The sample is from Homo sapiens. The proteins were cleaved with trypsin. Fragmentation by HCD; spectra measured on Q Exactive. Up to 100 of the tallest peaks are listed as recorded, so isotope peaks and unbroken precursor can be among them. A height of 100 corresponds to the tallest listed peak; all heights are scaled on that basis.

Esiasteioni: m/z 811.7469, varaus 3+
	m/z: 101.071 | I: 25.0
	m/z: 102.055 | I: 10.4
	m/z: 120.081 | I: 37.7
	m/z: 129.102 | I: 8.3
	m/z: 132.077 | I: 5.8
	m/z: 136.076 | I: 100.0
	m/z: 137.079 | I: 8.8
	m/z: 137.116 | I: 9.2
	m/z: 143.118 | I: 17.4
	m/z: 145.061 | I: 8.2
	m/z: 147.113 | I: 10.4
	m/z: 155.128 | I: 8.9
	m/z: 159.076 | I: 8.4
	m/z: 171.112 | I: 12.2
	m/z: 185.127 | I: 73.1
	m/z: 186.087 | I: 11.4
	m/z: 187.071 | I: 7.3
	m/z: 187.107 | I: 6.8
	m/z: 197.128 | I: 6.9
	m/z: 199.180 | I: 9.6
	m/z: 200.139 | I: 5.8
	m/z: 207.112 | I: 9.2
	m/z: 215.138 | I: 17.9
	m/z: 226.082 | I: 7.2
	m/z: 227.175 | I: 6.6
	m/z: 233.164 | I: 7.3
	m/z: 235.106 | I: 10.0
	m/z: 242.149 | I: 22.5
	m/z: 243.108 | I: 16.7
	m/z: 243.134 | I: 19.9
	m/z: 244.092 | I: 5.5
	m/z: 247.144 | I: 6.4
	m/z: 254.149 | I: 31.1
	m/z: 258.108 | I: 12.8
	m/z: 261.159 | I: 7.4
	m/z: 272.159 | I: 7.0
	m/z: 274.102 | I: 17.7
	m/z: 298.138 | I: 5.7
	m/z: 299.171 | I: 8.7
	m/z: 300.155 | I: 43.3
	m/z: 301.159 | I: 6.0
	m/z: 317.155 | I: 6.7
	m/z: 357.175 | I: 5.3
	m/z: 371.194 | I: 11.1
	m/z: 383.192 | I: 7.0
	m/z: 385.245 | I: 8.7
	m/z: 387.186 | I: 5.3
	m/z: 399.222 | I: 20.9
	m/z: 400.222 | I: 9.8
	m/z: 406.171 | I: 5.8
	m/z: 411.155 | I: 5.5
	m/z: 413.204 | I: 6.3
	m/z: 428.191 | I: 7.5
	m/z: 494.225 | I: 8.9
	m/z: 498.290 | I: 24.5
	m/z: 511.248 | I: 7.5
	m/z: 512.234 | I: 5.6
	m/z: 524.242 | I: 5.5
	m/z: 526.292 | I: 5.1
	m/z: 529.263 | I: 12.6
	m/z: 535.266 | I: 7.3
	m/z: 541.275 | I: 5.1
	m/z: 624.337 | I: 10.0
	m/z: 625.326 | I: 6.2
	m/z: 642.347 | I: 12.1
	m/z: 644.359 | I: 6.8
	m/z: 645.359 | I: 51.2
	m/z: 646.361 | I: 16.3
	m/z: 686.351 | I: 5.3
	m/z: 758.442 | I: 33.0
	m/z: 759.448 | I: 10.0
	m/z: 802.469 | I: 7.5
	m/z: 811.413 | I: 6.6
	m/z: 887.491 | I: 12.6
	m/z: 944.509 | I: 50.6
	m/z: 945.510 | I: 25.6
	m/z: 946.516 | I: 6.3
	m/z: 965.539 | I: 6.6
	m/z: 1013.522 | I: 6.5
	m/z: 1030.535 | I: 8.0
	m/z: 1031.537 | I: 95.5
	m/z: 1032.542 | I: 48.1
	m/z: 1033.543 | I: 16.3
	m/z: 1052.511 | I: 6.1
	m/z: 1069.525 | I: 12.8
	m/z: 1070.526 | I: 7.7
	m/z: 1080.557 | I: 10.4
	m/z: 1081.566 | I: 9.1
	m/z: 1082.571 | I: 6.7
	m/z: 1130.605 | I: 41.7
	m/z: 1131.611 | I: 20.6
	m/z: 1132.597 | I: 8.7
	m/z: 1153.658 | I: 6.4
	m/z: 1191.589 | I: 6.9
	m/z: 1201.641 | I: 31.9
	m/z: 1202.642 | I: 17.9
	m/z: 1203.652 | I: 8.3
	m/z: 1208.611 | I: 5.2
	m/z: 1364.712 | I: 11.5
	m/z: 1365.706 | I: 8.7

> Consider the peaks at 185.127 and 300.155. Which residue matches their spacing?
gap=115.028; residue=aspartate (D); residue mass=115.027

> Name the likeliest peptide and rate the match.
GTIQELGQNQYAVSGEIFVVDR(+10)
ID confidence: confident, 99%
Alternatives: none found

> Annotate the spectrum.
y1 (185.127); y2 (300.155); y3 (399.222); y4 (498.290); y5 (645.359); y6 (758.442); y7 (887.491); y8 (944.509); y9 (1031.537); y10 (1130.605); y11 (1201.641); y12 (1364.712); b2 (159.076); b3 (272.159); b5 (529.263); b6 (642.347); b10 (1069.525); y9-18 (1013.522); b3-18 (254.149); b4-17 (383.192); b5-18 (511.248); b5-17 (512.234); b6-18 (624.337); b6-17 (625.326); b10-17 (1052.511); int. LG-28 (143.118); int. SG (145.061); int. LG (171.112); int. GQ (186.087); int. GE (187.071); int. VS (187.107); int. TI-18 (197.128); int. YA-28 (207.112); int. TI (215.138); int. IF-28 (233.164); int. YA (235.106); int. IQ (242.149); int. QN (243.108); int. EL (243.134); int. FV (247.144); int. QE (258.108); int. IF (261.159); int. SGE (274.102); int. LGQ (299.171); int. IQE (371.194); int. SGEI (387.186); int. NQY (406.171); int. GQNQ (428.191); imm. Q (101.071); imm. E (102.055); imm. F (120.081); imm. Y (136.076); imm. Y iso1 (137.079); y2 iso1 (301.159); y3 iso1 (400.222); y5 iso1 (646.361); y6 iso1 (759.448); y8 iso1 (945.510); y8 iso2 (946.516); y9 iso1 (1032.542); y9 iso2 (1033.543); b10 iso1 (1070.526); y10 iso1 (1131.611); y11 iso1 (1202.642); y11 iso2 (1203.652); y12 iso1 (1365.706)

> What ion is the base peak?
Ion: imm. Y. m/z: 136.076. Corresponds to the immonium ion of tyrosine.

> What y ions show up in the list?
y1, y2, y3, y4, y5, y6, y7, y8, y9, y10, y11 and y12.

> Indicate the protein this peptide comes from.
DNA topoisomerase 2-beta (TOP2B, Q02880), residues 918 to 939.

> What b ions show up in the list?
b2, b3, b5, b6 and b10.